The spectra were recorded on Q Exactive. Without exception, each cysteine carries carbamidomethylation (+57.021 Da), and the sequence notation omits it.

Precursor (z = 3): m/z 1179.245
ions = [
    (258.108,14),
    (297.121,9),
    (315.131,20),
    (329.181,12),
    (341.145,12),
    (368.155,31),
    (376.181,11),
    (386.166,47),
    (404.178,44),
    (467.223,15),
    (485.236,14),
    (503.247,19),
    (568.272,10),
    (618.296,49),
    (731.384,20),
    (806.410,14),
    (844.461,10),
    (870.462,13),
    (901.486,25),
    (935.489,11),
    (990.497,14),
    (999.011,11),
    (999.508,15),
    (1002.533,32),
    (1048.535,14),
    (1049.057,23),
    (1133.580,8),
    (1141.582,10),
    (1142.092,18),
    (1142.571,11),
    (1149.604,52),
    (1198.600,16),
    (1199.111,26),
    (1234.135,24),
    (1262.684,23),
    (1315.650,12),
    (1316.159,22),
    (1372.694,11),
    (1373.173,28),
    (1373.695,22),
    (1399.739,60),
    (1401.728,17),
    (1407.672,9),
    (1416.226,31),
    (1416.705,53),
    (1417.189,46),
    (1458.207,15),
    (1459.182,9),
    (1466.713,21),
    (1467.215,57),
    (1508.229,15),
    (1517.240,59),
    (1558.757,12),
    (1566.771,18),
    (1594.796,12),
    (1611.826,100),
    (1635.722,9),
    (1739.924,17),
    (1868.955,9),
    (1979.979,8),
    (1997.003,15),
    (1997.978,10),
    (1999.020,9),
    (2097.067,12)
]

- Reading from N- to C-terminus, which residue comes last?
  That is arginine (R).

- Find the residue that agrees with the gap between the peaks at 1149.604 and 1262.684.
  The difference is 113.080, which corresponds to leucine or isoleucine (L/I), residue mass 113.084.

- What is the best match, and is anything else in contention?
  SSTGAVTTSNYANWVQQ[+0.9840]KPDHLFTGLIGGTNNR
Conf.: 85%
Other contenders: SSTGAVTTSNYANWVQ[+0.9840]QKPDHLFTGLIGGTNNR (confidence 15%)

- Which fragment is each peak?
  m/z 258.108: b(3)-H2O
m/z 315.131: b(4)-H2O
m/z 329.181: internal-TGAV
m/z 376.181: a(5)
m/z 386.166: b(5)-H2O
m/z 404.178: b(5)
m/z 485.236: b(6)-H2O
m/z 503.247: b(6)
m/z 618.296: y(6)
m/z 731.384: y(7)
m/z 806.410: y(15)(2+)
m/z 844.461: y(8)
m/z 870.462: y(16)(2+)
m/z 901.486: y(9)
m/z 990.497: y(18)-NH3(2+)
m/z 999.011: y(18)(2+)
m/z 999.508: y(18)(2+) isotope
m/z 1002.533: y(10)
m/z 1048.535: y(19)(2+)
m/z 1141.582: y(20)(2+)
m/z 1142.092: y(20)(2+) isotope
m/z 1149.604: y(11)
m/z 1198.600: y(21)(2+)
m/z 1199.111: y(21)(2+) isotope
m/z 1234.135: y(22)(2+)
m/z 1262.684: y(12)
m/z 1315.650: y(23)(2+)
m/z 1316.159: y(23)(2+) isotope
m/z 1372.694: y(24)(2+)
m/z 1373.173: y(24)(2+) isotope
m/z 1373.695: y(24)(2+) 2nd isotope
m/z 1399.739: y(13)
m/z 1407.672: y(25)-NH3(2+)
m/z 1458.207: y(26)-NH3(2+)
m/z 1466.713: y(26)(2+)
m/z 1467.215: y(26)(2+) isotope
m/z 1508.229: b(29)-NH3(2+)
m/z 1517.240: y(27)(2+)
m/z 1558.757: b(30)-NH3(2+)
m/z 1566.771: y(28)(2+)
m/z 1594.796: y(15)-NH3
m/z 1611.826: y(15)
m/z 1739.924: y(16)
m/z 1868.955: y(17)
m/z 1979.979: y(18)-NH3
m/z 1997.003: y(18)
m/z 1997.978: y(18) isotope

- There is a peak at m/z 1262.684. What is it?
  The peak at m/z 1262.684 comes from y(12), that is, the last 12 residues (LFTGLIGGTNNR), charge 1+.

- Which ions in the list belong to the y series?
  y6, y7, y8, y9, y10, y11, y12, y13, y15, y16, y17, y18, y19, y20, y21, y22, y23, y24, y26, y27 and y28.

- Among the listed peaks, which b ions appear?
  b5 and b6.